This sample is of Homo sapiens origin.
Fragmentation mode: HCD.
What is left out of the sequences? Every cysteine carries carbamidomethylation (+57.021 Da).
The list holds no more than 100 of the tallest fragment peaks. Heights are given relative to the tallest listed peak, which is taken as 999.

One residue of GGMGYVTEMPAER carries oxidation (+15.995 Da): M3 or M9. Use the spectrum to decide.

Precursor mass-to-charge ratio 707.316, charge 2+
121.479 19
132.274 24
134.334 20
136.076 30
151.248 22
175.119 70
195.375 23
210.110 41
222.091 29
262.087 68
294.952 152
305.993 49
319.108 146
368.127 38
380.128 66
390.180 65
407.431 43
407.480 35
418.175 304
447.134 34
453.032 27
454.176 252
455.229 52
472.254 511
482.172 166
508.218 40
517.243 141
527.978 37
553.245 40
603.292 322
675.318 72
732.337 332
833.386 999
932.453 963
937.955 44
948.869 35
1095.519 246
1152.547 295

The modification resides on M3; written in full, GGM[Oxidation]GYVTEMPAER. The site that agrees with y6 at 732.337, y7 at 833.386 and y8 at 932.453 is M3 and not M9.

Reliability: 99%
Fragment matches: 136.076 [imm(Y)], 175.119 [y1], 262.087 [b3], 319.108 [b4], 368.127 [internal M[Oxidation]GY], 418.175 [b5-CH4SO], 454.176 [a5], 455.229 [y4-NH3], 472.254 [y4], 482.172 [b5], 517.243 [b6-CH4SO], 603.292 [y5], 675.318 [precursor-CH4SO²⁺], 732.337 [y6], 833.386 [y7], 932.453 [y8], 1095.519 [y9], 1152.547 [y10]